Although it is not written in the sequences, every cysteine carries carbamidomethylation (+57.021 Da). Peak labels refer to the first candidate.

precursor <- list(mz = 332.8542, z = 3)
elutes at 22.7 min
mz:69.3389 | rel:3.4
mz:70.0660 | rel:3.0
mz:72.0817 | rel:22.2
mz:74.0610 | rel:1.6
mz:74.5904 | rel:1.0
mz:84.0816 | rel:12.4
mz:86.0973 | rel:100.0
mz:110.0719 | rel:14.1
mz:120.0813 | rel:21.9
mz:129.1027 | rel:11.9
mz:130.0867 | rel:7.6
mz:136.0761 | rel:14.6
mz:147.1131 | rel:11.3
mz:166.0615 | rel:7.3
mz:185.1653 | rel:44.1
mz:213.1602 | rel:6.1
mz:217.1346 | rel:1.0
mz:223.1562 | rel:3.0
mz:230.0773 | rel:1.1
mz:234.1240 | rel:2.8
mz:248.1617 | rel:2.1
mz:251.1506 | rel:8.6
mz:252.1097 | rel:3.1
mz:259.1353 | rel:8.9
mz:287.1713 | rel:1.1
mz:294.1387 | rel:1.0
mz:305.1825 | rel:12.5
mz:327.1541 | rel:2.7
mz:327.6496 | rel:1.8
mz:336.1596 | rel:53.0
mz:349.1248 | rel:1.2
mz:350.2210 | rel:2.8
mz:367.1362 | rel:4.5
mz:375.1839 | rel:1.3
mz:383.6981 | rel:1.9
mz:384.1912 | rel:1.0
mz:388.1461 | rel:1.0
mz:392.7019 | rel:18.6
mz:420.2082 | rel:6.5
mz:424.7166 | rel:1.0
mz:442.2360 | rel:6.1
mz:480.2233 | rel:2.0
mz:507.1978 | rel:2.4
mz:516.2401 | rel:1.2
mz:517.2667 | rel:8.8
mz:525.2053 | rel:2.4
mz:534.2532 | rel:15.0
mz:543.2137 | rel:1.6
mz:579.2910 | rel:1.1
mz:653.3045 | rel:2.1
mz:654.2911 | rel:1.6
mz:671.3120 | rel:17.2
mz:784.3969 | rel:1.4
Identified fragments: 147.1131: y1 +K, 74.0610: y1++, 248.1617: y2 +T, 305.1825: y3 +G, 420.2082: y4 +D, 534.2532: y5 +N, 671.3120: y6 +H, 336.1596: y6++, 784.3969: y7 +I, 392.7019: y7++, 442.2360: y8++ +V, 213.1602: b2 +LV, 129.1027: y1-H2O, 130.0867: y1-NH3, 287.1713: y3-H2O, 516.2401: y5-H2O, 653.3045: y6-H2O, 654.2911: y6-NH3, 327.1541: y6-H2O++, 327.6496: y6-NH3++, 383.6981: y7-H2O++, 384.1912: y7-NH3++, 185.1653: a2, 223.1562: int(IH-CO), 230.0773: int(ND), 251.1506: int(IH), 252.1097: int(HN), 350.2210: int(VIH), 367.1362: int(HND), 388.1461: int(NDGT), 480.2233: int(IHND), 72.0817: immonium V, 84.0816: immonium K-NH3, 86.0973: immonium L/I, 110.0719: immonium H
Sequence: LVIHNDGTK, 99%
Formula: C43H73N13O14; Calculated monoisotopic mass: 995.5400 Da; Mass error: +0.8 ppm; Share of listed intensity explained: 83%; Bonds covered: 8 of 8; Protein: Volume-regulated anion channel subunit LRRC8D (Lrrc8d, Q8BGR2); Position in protein: 617-625; Neutral mass: 995.541 Da; Order not shown by the fragments: none

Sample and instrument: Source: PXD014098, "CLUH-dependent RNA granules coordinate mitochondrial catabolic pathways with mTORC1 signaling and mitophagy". The origin of the sample is Mus musculus. Conditions of this sample: material: primary hepatocytes; genotype: liver-specific Cluh knockout. Proteins were proteolysed with trypsin. Spectra were acquired by HCD fragmentation; the instrument was Q Exactive.